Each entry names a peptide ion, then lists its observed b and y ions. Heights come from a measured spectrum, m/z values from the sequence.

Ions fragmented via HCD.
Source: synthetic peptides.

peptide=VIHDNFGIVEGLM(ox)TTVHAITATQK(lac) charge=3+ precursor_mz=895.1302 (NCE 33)
m/z 110.071 intensiteit 39.0 "y1^2+",
m/z 213.160 intensiteit 13.3 "b2",
m/z 219.134 intensiteit 100.0 "y1",
m/z 347.193 intensiteit 33.9 "y2",
m/z 350.219 intensiteit 42.7 "b3",
m/z 448.240 intensiteit 23.3 "y3",
m/z 465.246 intensiteit 14.2 "b4",
m/z 579.289 intensiteit 19.1 "b5",
m/z 726.357 intensiteit 23.0 "b6",
m/z 783.378 intensiteit 27.1 "b7",
m/z 894.464 intensiteit 10.4 "y16^2+",
m/z 896.462 intensiteit 37.9 "b8",
m/z 940.472 intensiteit 14.9 "b17^2+",
m/z 975.991 intensiteit 18.8 "b18^2+",
m/z 995.531 intensiteit 25.5 "b9",
m/z 1032.533 intensiteit 8.8 "b19^2+",
m/z 1124.573 intensiteit 10.7 "b10",
m/z 1181.595 intensiteit 15.1 "b11",
m/z 1294.679 intensiteit 11.5 "b12"

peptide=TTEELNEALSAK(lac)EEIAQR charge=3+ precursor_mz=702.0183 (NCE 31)
m/z 175.119 intensiteit 99.1 "y1",
m/z 203.103 intensiteit 33.6 "b2",
m/z 303.178 intensiteit 21.7 "y2",
m/z 373.196 intensiteit 1.5 "y6^2+",
m/z 374.215 intensiteit 80.9 "y3",
m/z 461.188 intensiteit 13.2 "b4",
m/z 473.254 intensiteit 24.4 "y7^2+",
m/z 487.299 intensiteit 40.0 "y4",
m/z 552.288 intensiteit 3.3 "y9^2+",
m/z 574.272 intensiteit 10.2 "b5",
m/z 616.341 intensiteit 72.6 "y5",
m/z 680.336 intensiteit 12.4 "b12^2+",
m/z 688.315 intensiteit 11.6 "b6",
m/z 745.384 intensiteit 100.0 "y6",
m/z 817.357 intensiteit 24.7 "b7",
m/z 888.395 intensiteit 15.0 "b8",
m/z 901.439 intensiteit 1.9 "b16^2+",
m/z 945.500 intensiteit 45.8 "y7",
m/z 965.468 intensiteit 1.1 "b17^2+",
m/z 1016.537 intensiteit 15.8 "y8",
m/z 1103.569 intensiteit 62.5 "y9",
m/z 1159.548 intensiteit 4.2 "b11",
m/z 1216.653 intensiteit 6.6 "y10",
m/z 1287.690 intensiteit 2.0 "y11",
m/z 1359.664 intensiteit 1.4 "b12"

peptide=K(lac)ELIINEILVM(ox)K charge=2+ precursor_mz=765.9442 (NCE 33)
m/z 147.113 intensiteit 9.5 "y1",
m/z 294.148 intensiteit 33.2 "y2",
m/z 330.166 intensiteit 87.9 "b2",
m/z 393.217 intensiteit 23.5 "y3",
m/z 443.250 intensiteit 100.0 "b3",
m/z 456.755 intensiteit 1.3 "b7^2+",
m/z 506.301 intensiteit 21.5 "y4",
m/z 556.334 intensiteit 13.3 "b4",
m/z 619.374 intensiteit 7.5 "b10^2+",
m/z 619.385 intensiteit 7.5 "y5",
m/z 669.418 intensiteit 2.8 "b5",
m/z 748.427 intensiteit 5.2 "y6",
m/z 783.461 intensiteit 2.3 "b6",
m/z 862.470 intensiteit 19.1 "y7",
m/z 975.554 intensiteit 33.7 "y8",
m/z 1088.638 intensiteit 14.3 "y9",
m/z 1201.722 intensiteit 15.5 "y10",
m/z 1330.765 intensiteit 4.5 "y11"

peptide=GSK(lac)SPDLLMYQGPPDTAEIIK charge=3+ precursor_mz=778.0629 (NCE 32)
m/z 145.061 intensiteit 5.3 "b2",
m/z 147.113 intensiteit 53.7 "y1",
m/z 260.197 intensiteit 5.8 "y2",
m/z 345.177 intensiteit 36.2 "b3",
m/z 373.281 intensiteit 11.5 "y3",
m/z 379.190 intensiteit 4.3 "b7^2+",
m/z 432.209 intensiteit 14.1 "b4",
m/z 443.748 intensiteit 13.1 "y8^2+",
m/z 492.274 intensiteit 76.2 "y9^2+",
m/z 502.324 intensiteit 23.7 "y4",
m/z 529.262 intensiteit 2.2 "b5",
m/z 573.361 intensiteit 11.2 "y5",
m/z 644.289 intensiteit 12.7 "b6",
m/z 666.346 intensiteit 2.8 "y12^2+",
m/z 674.408 intensiteit 16.6 "y6",
m/z 757.373 intensiteit 20.1 "b7",
m/z 789.435 intensiteit 12.9 "y7",
m/z 870.457 intensiteit 30.3 "b8",
m/z 886.488 intensiteit 49.3 "y8",
m/z 980.454 intensiteit 6.1 "b18^2+",
m/z 983.541 intensiteit 65.5 "y9",
m/z 1001.497 intensiteit 9.9 "b9",
m/z 1040.562 intensiteit 100.0 "y10",
m/z 1164.561 intensiteit 2.1 "b10",
m/z 1168.621 intensiteit 8.6 "y11",
m/z 1331.684 intensiteit 6.3 "y12",
m/z 1462.725 intensiteit 2.5 "y13"

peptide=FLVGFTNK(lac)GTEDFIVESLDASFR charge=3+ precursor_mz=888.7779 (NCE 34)
m/z 175.119 intensiteit 31.4 "y1",
m/z 261.160 intensiteit 39.6 "b2",
m/z 298.145 intensiteit 10.1 "y5^2+",
m/z 322.187 intensiteit 8.6 "y2",
m/z 360.228 intensiteit 7.6 "b3",
m/z 409.219 intensiteit 15.1 "y3",
m/z 417.250 intensiteit 5.3 "b4",
m/z 480.257 intensiteit 73.1 "y4",
m/z 564.318 intensiteit 8.5 "b5",
m/z 595.283 intensiteit 42.5 "y5",
m/z 708.367 intensiteit 32.9 "y6",
m/z 779.409 intensiteit 5.2 "b7",
m/z 795.400 intensiteit 77.2 "y7",
m/z 924.442 intensiteit 75.0 "y8",
m/z 979.525 intensiteit 15.9 "b8",
m/z 1023.511 intensiteit 100.0 "y9",
m/z 1136.595 intensiteit 22.4 "y10",
m/z 1137.594 intensiteit 18.2 "b10",
m/z 1381.663 intensiteit 23.8 "b12",
m/z 1398.690 intensiteit 6.4 "y12",
m/z 1528.732 intensiteit 4.8 "b13"

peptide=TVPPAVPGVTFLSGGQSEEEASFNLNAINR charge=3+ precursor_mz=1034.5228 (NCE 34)
m/z 175.119 intensiteit 36.4 "y1",
m/z 201.123 intensiteit 18.0 "b2",
m/z 289.162 intensiteit 47.7 "y2",
m/z 298.176 intensiteit 27.2 "b3",
m/z 402.246 intensiteit 26.1 "y3",
m/z 466.266 intensiteit 11.9 "b5",
m/z 473.283 intensiteit 30.0 "y4",
m/z 565.334 intensiteit 38.7 "b6",
m/z 587.326 intensiteit 44.2 "y5",
m/z 700.410 intensiteit 31.7 "y6",
m/z 719.409 intensiteit 24.8 "b8",
m/z 814.453 intensiteit 74.5 "y7",
m/z 919.525 intensiteit 5.1 "b10",
m/z 961.521 intensiteit 52.0 "y8",
m/z 1048.553 intensiteit 100.0 "y9",
m/z 1066.593 intensiteit 17.5 "b11",
m/z 1119.591 intensiteit 51.4 "y10",
m/z 1248.633 intensiteit 45.2 "y11",
m/z 1377.676 intensiteit 35.4 "y12",
m/z 1506.718 intensiteit 12.5 "y13",
m/z 1593.750 intensiteit 17.5 "y14"

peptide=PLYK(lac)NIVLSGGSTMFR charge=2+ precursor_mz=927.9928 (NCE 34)
m/z 175.119 intensiteit 24.9 "y1",
m/z 211.144 intensiteit 45.7 "b2",
m/z 322.187 intensiteit 4.4 "y2",
m/z 374.207 intensiteit 21.2 "b3",
m/z 453.228 intensiteit 1.5 "y3",
m/z 478.237 intensiteit 12.9 "y9^2+",
m/z 554.276 intensiteit 3.7 "y4",
m/z 574.324 intensiteit 24.7 "b4",
m/z 641.308 intensiteit 3.9 "y5",
m/z 688.366 intensiteit 19.2 "b5",
m/z 698.329 intensiteit 5.4 "y6",
m/z 755.350 intensiteit 21.2 "y7",
m/z 801.451 intensiteit 17.2 "b6",
m/z 842.383 intensiteit 53.6 "y8",
m/z 900.519 intensiteit 6.0 "b7",
m/z 955.467 intensiteit 71.2 "y9",
m/z 1054.535 intensiteit 100.0 "y10",
m/z 1167.619 intensiteit 36.0 "y11",
m/z 1281.662 intensiteit 63.5 "y12",
m/z 1402.758 intensiteit 1.7 "b13",
m/z 1481.778 intensiteit 25.5 "y13",
m/z 1644.841 intensiteit 19.5 "y14",
m/z 1757.925 intensiteit 3.4 "y15"

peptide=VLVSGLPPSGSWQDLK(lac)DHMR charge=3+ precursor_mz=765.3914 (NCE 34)
m/z 175.119 intensiteit 5.8 "y1",
m/z 213.160 intensiteit 34.0 "b2",
m/z 306.159 intensiteit 3.2 "y2",
m/z 312.228 intensiteit 3.0 "b3",
m/z 436.226 intensiteit 1.2 "y6^2+",
m/z 443.218 intensiteit 22.0 "y3",
m/z 456.282 intensiteit 3.0 "b5",
m/z 558.245 intensiteit 4.8 "y4",
m/z 569.366 intensiteit 1.2 "b6",
m/z 722.836 intensiteit 2.3 "y11^2+",
m/z 758.361 intensiteit 4.8 "y5",
m/z 766.352 intensiteit 3.7 "y12^2+",
m/z 814.878 intensiteit 17.4 "y13^2+",
m/z 863.404 intensiteit 100.0 "y14^2+",
m/z 871.445 intensiteit 10.8 "y6",
m/z 986.472 intensiteit 8.0 "y7",
m/z 1114.531 intensiteit 6.3 "y8",
m/z 1300.610 intensiteit 6.3 "y9",
m/z 1387.642 intensiteit 2.7 "y10",
m/z 1444.664 intensiteit 3.5 "y11",
m/z 1531.696 intensiteit 5.8 "y12",
m/z 1628.749 intensiteit 9.0 "y13",
m/z 1725.801 intensiteit 4.7 "y14"

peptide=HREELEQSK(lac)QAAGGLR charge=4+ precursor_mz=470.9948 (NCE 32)
m/z 147.587 intensiteit 0.3 "b2^2+",
m/z 175.119 intensiteit 22.5 "y1",
m/z 201.627 intensiteit 0.8 "y4^2+",
m/z 212.109 intensiteit 1.2 "b3^2+",
m/z 237.145 intensiteit 7.9 "y5^2+",
m/z 272.664 intensiteit 1.0 "y6^2+",
m/z 276.630 intensiteit 3.0 "b4^2+",
m/z 294.167 intensiteit 6.7 "b2",
m/z 333.172 intensiteit 4.8 "b5^2+",
m/z 345.224 intensiteit 10.2 "y3",
m/z 397.693 intensiteit 16.9 "b6^2+",
m/z 402.246 intensiteit 100.0 "y4",
m/z 403.867 intensiteit 3.9 "b9^3+",
m/z 423.210 intensiteit 2.6 "b3",
m/z 436.751 intensiteit 0.8 "y8^2+",
m/z 446.553 intensiteit 4.8 "b10^3+",
m/z 461.723 intensiteit 74.7 "b7^2+",
m/z 473.283 intensiteit 93.2 "y5",
m/z 505.239 intensiteit 54.9 "b8^2+",
m/z 544.320 intensiteit 69.9 "y6",
m/z 552.253 intensiteit 4.7 "b4",
m/z 605.297 intensiteit 37.0 "b9^2+",
m/z 665.337 intensiteit 10.6 "b5",
m/z 669.326 intensiteit 29.1 "b10^2+",
m/z 672.379 intensiteit 27.9 "y7",
m/z 704.844 intensiteit 14.2 "b11^2+",
m/z 794.379 intensiteit 25.1 "b6",
m/z 872.495 intensiteit 1.9 "y8",
m/z 922.438 intensiteit 8.0 "b7",
m/z 959.527 intensiteit 0.3 "y9",
m/z 1009.470 intensiteit 6.0 "b8",
m/z 1209.586 intensiteit 1.6 "b9"

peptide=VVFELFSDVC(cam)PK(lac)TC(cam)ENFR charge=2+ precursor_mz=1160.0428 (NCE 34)
m/z 175.119 intensiteit 80.7 "y1",
m/z 199.144 intensiteit 100.0 "b2",
m/z 322.187 intensiteit 17.6 "y2",
m/z 346.213 intensiteit 53.7 "b3",
m/z 436.230 intensiteit 43.2 "y3",
m/z 475.255 intensiteit 80.1 "b4",
m/z 565.273 intensiteit 28.4 "y4",
m/z 588.339 intensiteit 27.4 "b5",
m/z 1497.646 intensiteit 88.5 "y11"

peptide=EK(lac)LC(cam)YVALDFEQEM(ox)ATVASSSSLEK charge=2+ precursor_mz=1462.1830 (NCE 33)
m/z 276.155 intensiteit 21.1 "y2",
m/z 330.166 intensiteit 30.1 "b2",
m/z 389.239 intensiteit 12.7 "y3",
m/z 443.250 intensiteit 17.9 "b3",
m/z 476.271 intensiteit 23.8 "y4",
m/z 563.304 intensiteit 24.0 "y5",
m/z 650.336 intensiteit 20.0 "y6",
m/z 737.368 intensiteit 100.0 "y7",
m/z 808.405 intensiteit 77.4 "y8",
m/z 865.412 intensiteit 77.4 "b6",
m/z 936.450 intensiteit 63.6 "b7"

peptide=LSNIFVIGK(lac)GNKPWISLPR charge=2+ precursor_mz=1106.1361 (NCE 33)
m/z 175.119 intensiteit 13.2 "y1",
m/z 201.123 intensiteit 7.1 "b2",
m/z 272.172 intensiteit 24.4 "y2",
m/z 315.166 intensiteit 47.1 "b3",
m/z 385.256 intensiteit 9.8 "y3",
m/z 428.250 intensiteit 20.9 "b4",
m/z 472.288 intensiteit 27.8 "y4",
m/z 575.319 intensiteit 17.5 "b5",
m/z 585.372 intensiteit 7.7 "y5",
m/z 674.387 intensiteit 18.8 "b6",
m/z 684.393 intensiteit 3.3 "y11^2+",
m/z 712.904 intensiteit 9.9 "y12^2+",
m/z 769.446 intensiteit 13.0 "y13^2+",
m/z 771.451 intensiteit 7.1 "y6",
m/z 787.471 intensiteit 4.3 "b7",
m/z 818.980 intensiteit 9.3 "y14^2+",
m/z 868.504 intensiteit 73.0 "y7",
m/z 892.515 intensiteit 9.1 "y15^2+",
m/z 996.599 intensiteit 8.2 "y8",
m/z 1110.642 intensiteit 9.9 "y9",
m/z 1167.663 intensiteit 48.0 "y10",
m/z 1367.779 intensiteit 19.1 "y11",
m/z 1424.801 intensiteit 100.0 "y12",
m/z 1537.885 intensiteit 65.7 "y13",
m/z 1636.953 intensiteit 30.0 "y14",
m/z 1784.022 intensiteit 20.3 "y15"